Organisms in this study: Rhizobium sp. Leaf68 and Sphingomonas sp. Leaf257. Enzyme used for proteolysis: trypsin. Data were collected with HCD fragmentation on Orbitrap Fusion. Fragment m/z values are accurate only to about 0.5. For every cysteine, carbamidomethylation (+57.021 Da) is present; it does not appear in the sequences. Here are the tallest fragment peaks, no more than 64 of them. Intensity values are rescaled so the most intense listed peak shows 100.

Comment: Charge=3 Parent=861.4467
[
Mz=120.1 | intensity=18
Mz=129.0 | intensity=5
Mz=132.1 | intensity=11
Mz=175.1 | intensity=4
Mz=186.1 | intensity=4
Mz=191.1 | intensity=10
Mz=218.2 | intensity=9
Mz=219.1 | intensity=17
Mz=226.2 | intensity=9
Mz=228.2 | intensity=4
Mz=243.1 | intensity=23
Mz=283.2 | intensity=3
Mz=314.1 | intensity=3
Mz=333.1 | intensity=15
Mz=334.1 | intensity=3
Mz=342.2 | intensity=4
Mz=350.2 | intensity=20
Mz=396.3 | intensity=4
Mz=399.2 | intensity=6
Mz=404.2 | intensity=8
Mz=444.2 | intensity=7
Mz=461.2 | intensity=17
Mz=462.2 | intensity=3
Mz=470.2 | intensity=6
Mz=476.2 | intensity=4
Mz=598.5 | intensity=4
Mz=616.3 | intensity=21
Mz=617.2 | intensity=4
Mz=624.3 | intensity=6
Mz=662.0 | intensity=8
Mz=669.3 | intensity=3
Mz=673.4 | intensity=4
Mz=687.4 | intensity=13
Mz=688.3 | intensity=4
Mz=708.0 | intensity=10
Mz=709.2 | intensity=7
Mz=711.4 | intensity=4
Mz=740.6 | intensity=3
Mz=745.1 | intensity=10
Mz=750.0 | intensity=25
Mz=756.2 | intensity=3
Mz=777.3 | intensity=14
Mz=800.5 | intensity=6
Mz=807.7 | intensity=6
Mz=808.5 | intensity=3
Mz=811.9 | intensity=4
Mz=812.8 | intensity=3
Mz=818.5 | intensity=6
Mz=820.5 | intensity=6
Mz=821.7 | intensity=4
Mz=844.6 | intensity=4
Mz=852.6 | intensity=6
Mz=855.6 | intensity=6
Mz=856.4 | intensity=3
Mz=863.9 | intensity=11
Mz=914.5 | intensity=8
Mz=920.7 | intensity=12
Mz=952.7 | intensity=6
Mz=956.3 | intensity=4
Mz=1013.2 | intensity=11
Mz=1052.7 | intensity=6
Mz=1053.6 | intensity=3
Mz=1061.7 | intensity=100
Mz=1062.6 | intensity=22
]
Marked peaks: y2 218.2, y4 404.2, y6 616.3, y7 687.4, y8 800.5, y15++ 750.0, y17++ 863.9, y18++ 920.7, y21++ 1013.2, y22++ 1061.7, y22+++ 708.0, b2 219.1, b4 461.2, b4-NH3 444.2, a2 191.1, b3 or y3 333.1, imm(F) 120.1, b4 isotope 462.2, y6 isotope 617.2, y7 isotope 688.3
Sequence: FANQPGGAILDGRDIGTVIAPDADAK
Conf.: confident
Other candidates: none
Modified residues: none
Elemental formula: C112H180N32O38
Calculated mass: 2581.3136 Da
Precursor error: +1.8 ppm
Backbone bonds with an ion: 11 of 25
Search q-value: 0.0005
Protein match: Cytidylate kinase (cmk, A0A147J652)
Residues: 100-125